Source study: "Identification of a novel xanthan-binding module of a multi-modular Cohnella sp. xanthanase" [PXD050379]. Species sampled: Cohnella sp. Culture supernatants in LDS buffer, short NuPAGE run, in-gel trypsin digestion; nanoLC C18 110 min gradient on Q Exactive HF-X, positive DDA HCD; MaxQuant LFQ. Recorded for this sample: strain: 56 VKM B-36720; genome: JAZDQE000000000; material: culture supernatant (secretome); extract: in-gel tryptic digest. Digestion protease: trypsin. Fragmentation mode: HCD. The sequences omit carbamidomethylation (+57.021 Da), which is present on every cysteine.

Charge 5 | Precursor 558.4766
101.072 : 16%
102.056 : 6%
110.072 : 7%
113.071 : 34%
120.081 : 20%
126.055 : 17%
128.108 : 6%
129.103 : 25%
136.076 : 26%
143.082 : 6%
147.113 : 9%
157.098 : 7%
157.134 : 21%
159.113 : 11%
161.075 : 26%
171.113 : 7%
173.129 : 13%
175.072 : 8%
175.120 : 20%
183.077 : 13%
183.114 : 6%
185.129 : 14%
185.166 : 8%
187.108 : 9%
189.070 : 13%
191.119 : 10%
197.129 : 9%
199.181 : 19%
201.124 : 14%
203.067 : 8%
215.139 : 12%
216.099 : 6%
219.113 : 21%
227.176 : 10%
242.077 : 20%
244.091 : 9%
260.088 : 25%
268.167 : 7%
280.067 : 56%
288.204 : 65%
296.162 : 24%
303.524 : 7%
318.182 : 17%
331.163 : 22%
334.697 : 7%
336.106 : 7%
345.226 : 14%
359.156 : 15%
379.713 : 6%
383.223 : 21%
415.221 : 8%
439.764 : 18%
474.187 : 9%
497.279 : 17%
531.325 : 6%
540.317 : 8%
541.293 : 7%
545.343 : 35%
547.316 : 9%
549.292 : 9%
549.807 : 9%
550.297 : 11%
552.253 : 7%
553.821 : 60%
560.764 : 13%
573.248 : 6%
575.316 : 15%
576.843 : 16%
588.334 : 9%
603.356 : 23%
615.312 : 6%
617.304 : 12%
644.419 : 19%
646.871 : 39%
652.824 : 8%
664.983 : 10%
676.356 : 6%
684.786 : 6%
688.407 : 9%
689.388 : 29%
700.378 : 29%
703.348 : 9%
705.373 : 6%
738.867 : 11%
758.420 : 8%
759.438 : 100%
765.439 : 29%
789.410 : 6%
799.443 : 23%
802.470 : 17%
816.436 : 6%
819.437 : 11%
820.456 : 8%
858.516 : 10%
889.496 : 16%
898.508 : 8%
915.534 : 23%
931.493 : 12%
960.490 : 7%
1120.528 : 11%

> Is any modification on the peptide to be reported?
Yes (oxidation on M3).

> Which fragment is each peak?
175.120 (y1), 288.204 (y2), 531.325 (y4), 334.697 (y5²⁺), 765.439 (y6), 383.223 (y6²⁺), 439.764 (y7²⁺), 497.279 (y8²⁺), 553.821 (y9²⁺), 603.356 (y10²⁺), 646.871 (y11²⁺), 189.070 (b2), 336.106 (b3), 684.786 (b12²⁺), 816.436 (y14-H2O²⁺), 161.075 (a2), 415.221 (int(SVLD)), 101.072 (immonium Q), 110.072 (immonium H), 136.076 (immonium Y)

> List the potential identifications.
GMM[+15.9949]TTIHSYTNDQSVLDLPHKDLR
Probability: 95%

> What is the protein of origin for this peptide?
Glyceraldehyde-3-phosphate dehydrogenase (gap, A0ABT6TRD7, Cohnella hashimotonis), residues 173 to 196.

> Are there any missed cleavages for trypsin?
1, located after K21.

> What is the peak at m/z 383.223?
The ion y6²⁺ gives the peak at m/z 383.223; it corresponds to the last 6 residues (PHKDLR), charge 2+.

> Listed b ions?
b2, b3 and b12.